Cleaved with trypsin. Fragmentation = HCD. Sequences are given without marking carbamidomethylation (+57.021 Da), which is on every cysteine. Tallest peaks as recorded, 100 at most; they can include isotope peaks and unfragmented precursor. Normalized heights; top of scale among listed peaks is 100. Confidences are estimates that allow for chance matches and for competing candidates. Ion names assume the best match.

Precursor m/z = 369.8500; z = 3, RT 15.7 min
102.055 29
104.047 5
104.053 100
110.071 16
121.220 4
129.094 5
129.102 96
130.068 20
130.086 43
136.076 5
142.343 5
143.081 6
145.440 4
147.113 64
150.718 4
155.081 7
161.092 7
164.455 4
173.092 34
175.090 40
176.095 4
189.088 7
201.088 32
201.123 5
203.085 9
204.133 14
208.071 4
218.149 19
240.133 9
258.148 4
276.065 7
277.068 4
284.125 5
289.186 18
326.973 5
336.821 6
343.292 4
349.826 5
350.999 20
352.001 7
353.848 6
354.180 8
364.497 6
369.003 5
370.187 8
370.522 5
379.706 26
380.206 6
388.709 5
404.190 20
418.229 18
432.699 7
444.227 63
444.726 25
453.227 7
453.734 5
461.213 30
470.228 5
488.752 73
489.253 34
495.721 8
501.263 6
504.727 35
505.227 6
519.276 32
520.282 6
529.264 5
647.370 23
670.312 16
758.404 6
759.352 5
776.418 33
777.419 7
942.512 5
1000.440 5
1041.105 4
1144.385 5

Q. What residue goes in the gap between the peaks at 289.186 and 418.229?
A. The gap amounts to 129.043; the matching residue is glutamate (E) at residue mass 129.043.

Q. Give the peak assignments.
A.
* 147.113 = y1 +K
* 218.149 = y2 +A
* 289.186 = y3 +A
* 418.229 = y4 +E
* 519.276 = y5 +T
* 647.370 = y6 +K
* 776.418 = y7 +E
* 388.709 = y7²⁺
* 453.227 = y8²⁺ +E
* 488.752 = y9²⁺ +A
* 203.085 = b2 +MA
* 129.102 = y1-H2O
* 130.086 = y1-NH3
* 201.123 = y2-NH3
* 501.263 = y5-H2O
* 758.404 = y7-H2O
* 379.706 = y7-H2O²⁺
* 444.227 = y8-H2O²⁺
* 175.090 = a2
* 143.081 = internal-AA
* 173.092 = internal-AE-CO
* 201.088 = internal-AE
* 102.055 = immonium E
* 104.053 = immonium M
* 176.095 = a2+i
* 380.206 = y7-H2O²⁺+i
* 444.726 = y8-H2O²⁺+i
* 489.253 = y9²⁺+i
* 520.282 = y5+i
* 777.419 = y7+i

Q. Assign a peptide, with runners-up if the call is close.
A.
1. MAEEKTEAAK: 99%

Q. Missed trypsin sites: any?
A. Yes, 1: after K5.